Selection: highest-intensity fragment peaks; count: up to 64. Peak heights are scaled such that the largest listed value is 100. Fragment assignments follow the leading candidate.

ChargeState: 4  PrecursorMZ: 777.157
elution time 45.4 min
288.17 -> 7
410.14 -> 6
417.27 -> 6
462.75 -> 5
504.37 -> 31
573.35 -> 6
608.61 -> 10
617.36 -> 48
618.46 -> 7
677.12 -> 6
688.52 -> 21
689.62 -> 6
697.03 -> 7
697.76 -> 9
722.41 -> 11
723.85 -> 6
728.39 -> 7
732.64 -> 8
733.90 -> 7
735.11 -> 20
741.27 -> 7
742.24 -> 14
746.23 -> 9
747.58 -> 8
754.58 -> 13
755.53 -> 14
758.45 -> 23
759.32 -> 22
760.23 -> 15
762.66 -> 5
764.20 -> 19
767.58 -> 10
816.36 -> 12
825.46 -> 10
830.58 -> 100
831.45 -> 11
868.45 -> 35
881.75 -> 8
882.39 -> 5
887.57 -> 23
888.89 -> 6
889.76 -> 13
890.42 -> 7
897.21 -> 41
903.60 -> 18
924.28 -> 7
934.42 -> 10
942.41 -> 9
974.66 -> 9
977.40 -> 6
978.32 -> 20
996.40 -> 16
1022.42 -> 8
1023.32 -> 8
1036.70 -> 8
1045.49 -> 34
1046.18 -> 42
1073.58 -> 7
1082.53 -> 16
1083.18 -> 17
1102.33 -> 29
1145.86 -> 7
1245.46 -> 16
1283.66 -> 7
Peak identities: 288.17 is y2 | 417.27 is y3 | 504.37 is y4 | 608.61 is y16^3 | 617.36 is y5 | 618.46 is y5 isotope | 688.52 is y6 | 689.62 is y6 isotope | 722.41 is y19^3 | 728.39 is b8 | 816.36 is y7 | 887.57 is y24^3 | 903.60 is y8 | 942.41 is b10 | 996.40 is b19^2 | 1036.70 is b20-H2O^2 | 1045.49 is b20^2 | 1082.53 is y19^2 | 1102.33 is b21^2 | 1145.86 is b22^2 | 1245.46 is b24^2 | 1283.66 is b13
Proposed sequence: SASSNPALTLPEDPREIPDVISQALSELR (prob. 0.99)
Chemical formula: C133H221N37O48
Calculated monoisotopic mass: 3104.5990 Da
Intensity explained: 36%
Bonds covered: 13 of 28
Species: Mycobacterium tuberculosis
Measured neutral mass: 3104.599 Da

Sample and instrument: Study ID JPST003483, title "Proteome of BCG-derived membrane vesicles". Species: Mycobacterium tuberculosis variant bovis BCG. The sample: strain: BCG; material: membrane vesicles; extract: SDS-PAGE in-gel tryptic digest. For digestion, trypsin was used. Instrument for these spectra: LTQ Orbitrap Velos Pro. Fragments were measured at unit resolution, so match them within 0.5 m/z.